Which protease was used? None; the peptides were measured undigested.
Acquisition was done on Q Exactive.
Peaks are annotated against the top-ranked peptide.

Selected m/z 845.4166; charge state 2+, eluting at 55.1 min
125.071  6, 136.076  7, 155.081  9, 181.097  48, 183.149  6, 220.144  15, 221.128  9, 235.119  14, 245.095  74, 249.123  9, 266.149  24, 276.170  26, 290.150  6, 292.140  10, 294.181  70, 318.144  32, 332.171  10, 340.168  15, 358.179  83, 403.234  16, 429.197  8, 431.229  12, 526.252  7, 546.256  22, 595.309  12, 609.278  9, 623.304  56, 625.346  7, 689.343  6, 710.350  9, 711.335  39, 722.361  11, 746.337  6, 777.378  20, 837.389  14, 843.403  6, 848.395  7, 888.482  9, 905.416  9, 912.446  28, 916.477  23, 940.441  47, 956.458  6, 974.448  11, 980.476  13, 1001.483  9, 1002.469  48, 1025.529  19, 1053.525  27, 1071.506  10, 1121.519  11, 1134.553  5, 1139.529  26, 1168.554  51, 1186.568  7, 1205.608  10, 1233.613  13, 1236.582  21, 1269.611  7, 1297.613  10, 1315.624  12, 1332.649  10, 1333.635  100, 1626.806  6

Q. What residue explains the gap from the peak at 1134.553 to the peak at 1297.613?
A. Peak-to-peak difference 163.060; matches tyrosine (Y), residue mass 163.063.

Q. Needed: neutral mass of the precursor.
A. 1688.819 Da [(m/z − 1.00728) × 2].

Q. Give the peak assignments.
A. y6 (710.350), y9 +PGH (1001.483), y12 +PPH (1332.649), b2 +M(+15.99)P (245.095), b3 +L (358.179), b6 +PPH (689.343), b9 +PGH (980.476), b11 +PG (1134.553), b12 +Y (1297.613), y10-NH3 (1121.519), y12-NH3 (1315.624), b2-CH4SO (181.097), b3-CH4SO (294.181), b3-H2O (340.168), b6-CH4SO (625.346), b9-CH4SO (916.477), b12-CH4SO (1233.613), a12 (1269.611), internal-HPG (292.140), internal-PGY (318.144), internal-PPH (332.171), internal-HPGH (429.197), internal-PGYI (431.229), internal-PHPGH (526.252), internal-PGHPGY (609.278), internal-PPHPGH (623.304), immonium Y (136.076)

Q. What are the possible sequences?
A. M(+15.99)PLPPHPGHPGYINF [very strong]

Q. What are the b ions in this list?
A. b2, b3, b6, b9, b11 and b12.

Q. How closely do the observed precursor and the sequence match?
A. Calculation gives m/z 845.4139, hence an error of +3.1 ppm.